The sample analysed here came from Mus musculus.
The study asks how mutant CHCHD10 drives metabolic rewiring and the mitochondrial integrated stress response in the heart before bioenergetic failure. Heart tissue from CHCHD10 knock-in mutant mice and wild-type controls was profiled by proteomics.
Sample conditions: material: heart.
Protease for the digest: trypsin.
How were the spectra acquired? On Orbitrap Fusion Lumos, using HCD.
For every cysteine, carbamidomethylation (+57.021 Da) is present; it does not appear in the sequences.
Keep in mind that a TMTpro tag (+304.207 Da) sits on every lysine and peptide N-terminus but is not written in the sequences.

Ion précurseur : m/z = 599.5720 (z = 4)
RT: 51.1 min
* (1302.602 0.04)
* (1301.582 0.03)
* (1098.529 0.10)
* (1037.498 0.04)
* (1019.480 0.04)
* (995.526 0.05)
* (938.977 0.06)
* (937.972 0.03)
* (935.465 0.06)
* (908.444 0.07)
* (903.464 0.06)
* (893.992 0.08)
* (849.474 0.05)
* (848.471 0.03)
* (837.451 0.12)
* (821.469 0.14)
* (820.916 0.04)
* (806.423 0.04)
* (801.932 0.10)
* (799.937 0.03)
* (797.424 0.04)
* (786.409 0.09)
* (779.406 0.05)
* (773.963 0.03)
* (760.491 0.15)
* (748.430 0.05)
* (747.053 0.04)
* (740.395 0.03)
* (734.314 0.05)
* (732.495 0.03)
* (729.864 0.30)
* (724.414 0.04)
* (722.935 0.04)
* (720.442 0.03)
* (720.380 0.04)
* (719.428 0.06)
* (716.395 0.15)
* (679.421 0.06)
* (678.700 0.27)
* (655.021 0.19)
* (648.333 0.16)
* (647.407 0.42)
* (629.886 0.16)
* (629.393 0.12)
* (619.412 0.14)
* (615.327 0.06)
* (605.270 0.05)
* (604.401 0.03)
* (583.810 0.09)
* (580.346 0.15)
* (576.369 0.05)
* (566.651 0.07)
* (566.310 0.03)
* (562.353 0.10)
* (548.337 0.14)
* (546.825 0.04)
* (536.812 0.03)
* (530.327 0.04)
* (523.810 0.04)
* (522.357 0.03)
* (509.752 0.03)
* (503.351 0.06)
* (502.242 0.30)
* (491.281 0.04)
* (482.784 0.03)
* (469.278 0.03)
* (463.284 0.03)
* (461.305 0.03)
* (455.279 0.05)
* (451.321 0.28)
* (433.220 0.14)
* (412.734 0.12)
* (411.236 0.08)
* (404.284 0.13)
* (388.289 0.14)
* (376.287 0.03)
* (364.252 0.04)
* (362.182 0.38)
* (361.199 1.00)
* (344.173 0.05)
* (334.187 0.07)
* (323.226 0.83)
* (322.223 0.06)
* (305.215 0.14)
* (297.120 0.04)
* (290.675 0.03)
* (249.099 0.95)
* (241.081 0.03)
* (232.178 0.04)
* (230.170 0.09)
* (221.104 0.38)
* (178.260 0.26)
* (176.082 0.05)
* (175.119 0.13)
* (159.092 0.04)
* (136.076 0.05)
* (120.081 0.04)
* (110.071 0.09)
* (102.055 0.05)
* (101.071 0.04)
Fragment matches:
E immonium 102.055
H immonium 110.071
Y immonium 136.076
W immonium 159.092
y1 175.119
intact tag 305.215
y2-NH3 344.173
y2 361.199
b5 2+ 412.734
b6 2+ 469.278
y6 2+ 583.810
y4 605.270
b8 2+ 615.327
y7 2+ 648.333
y8 2+ 729.864
y5 734.314
y9 2+ 786.409
internal KEED 806.423
y10-H2O 2+ 820.916
Assignment: Q(-17.03)HLASIYEKEEDWR
Certainty: likely
Next best: none